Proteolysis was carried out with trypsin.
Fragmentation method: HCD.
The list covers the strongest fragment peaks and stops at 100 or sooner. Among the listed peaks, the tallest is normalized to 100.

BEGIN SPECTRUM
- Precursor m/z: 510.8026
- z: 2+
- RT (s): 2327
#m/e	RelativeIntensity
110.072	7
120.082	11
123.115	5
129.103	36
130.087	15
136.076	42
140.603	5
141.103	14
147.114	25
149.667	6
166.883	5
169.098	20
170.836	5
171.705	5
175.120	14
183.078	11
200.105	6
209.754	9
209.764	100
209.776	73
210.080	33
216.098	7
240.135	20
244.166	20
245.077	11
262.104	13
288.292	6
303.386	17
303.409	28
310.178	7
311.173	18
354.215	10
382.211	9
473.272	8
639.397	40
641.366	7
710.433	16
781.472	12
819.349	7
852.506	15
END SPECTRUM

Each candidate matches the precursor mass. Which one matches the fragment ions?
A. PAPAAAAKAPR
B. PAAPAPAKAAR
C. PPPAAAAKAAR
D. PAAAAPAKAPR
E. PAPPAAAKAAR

Candidate D.

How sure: firm, 99%
Assigned peaks:
a2	141.10
b2	169.10
y1	175.12
b3	240.14
b4	311.17
a5	354.22
b5	382.21
y6	639.40
y7	710.43
y8	781.47
y9	852.51